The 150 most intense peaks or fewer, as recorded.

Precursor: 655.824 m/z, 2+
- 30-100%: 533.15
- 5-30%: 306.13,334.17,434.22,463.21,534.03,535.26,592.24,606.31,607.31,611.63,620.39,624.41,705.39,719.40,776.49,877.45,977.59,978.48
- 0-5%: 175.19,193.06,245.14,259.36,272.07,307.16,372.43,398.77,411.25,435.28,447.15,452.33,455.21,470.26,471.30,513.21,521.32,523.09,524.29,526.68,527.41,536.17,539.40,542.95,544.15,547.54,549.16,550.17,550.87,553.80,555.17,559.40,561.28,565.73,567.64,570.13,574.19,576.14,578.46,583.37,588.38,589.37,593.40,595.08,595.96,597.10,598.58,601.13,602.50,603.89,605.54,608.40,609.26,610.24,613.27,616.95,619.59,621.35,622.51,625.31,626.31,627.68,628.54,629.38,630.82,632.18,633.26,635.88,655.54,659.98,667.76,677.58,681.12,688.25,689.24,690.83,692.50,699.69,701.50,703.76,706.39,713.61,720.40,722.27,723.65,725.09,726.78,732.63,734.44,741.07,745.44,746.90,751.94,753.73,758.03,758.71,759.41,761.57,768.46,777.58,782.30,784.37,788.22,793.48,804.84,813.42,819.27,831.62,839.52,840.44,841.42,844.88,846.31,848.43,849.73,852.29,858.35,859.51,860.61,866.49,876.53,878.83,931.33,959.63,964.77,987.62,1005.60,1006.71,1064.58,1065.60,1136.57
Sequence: (cam)-YLEEIATQMR, fair, 75%
Neutral mass: 1309.633 Da
Peak assignments: 306.13 [y_2], 535.26 [y_4], 606.31 [y_5], 776.49 [b_6], 977.59 [y_8], 434.22 [y_3], 705.39 [b_5], 592.24 [b_4], 334.17 [b_2], 607.31 [y_5 M+1], 719.40 [y_6], 463.21 [b_3], 877.45 [b_7], 978.48 [y_8 M+1], 1136.57 [b_9], 706.39 [b_5 M+1], 593.40 [b_4 M+1], 536.17 [y_4 M+1], 859.51 [b_7-H2O], 193.06 [a_1], 1005.60 [b_8], 588.38 [y_5-H2O], 848.43 [y_7], 777.58 [b_6 M+1], 720.40 [y_6 M+1], 574.19 [b_4-H2O], 1006.71 [b_8 M+1], 175.19 [y_1]

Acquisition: Species: Homo sapiens. Experimental condition: strain: 38HK (HPV38 E6/E7-transformed keratinocytes); material: nuclear protein extract; extract: tandem affinity purification (IgG then calmodulin). Digestion enzyme: trypsin. The peptide ions were fragmented by CID; the mass spectrometer was LTQ Orbitrap Elite. MS2 resolution: low (0.5 m/z tolerance).